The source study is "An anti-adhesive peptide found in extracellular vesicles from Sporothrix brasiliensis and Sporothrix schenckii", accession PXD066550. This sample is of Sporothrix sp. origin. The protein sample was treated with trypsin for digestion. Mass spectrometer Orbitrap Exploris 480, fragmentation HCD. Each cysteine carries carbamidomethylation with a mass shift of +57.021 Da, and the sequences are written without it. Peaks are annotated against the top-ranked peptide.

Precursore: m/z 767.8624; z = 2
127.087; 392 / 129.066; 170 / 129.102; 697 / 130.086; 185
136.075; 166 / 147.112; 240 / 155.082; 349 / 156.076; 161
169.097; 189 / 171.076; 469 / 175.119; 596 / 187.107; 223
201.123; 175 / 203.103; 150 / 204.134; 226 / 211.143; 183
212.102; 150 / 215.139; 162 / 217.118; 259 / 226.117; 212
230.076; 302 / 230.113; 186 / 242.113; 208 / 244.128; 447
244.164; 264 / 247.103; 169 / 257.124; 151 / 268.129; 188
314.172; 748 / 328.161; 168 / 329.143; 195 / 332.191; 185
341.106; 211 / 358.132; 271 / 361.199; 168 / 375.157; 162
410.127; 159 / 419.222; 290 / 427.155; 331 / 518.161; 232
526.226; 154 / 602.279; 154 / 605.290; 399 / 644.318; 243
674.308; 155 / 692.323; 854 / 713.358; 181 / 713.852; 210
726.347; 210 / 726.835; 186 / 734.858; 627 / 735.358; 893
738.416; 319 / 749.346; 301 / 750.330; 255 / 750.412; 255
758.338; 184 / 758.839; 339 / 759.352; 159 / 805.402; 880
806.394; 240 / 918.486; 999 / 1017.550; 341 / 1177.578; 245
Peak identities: 147.112 is y1+ +K, 204.134 is y2+ +G, 332.191 is y4+ +GA, 419.222 is y5+ +S, 605.290 is y7+ +GE, 692.323 is y8+ +S, 805.402 is y9+ +I, 918.486 is y10+ +I, 1017.550 is y11+ +V, 1177.578 is y12+ +C, 230.076 is b2+ +DN, 358.132 is b3+ +Q, 518.161 is b4+ +C, 129.102 is y1-H2O+, 130.086 is y1-NH3+, 187.107 is y2-NH3+, 674.308 is y8-H2O+, 644.318 is y13-H2O++, 341.106 is b3-NH3+, 759.352 is precursor-NH3++
Best candidate: DNQCVIISGESGAGK
Confidence: high, 99%
Mods: only the fixed ones; Chemical formula: C61H103N19O25S; Monoisotopic mass: 1533.7093 Da; Backbone bonds with an ion: 11 of 14; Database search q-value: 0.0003; Precursor neutral mass: 1533.710 Da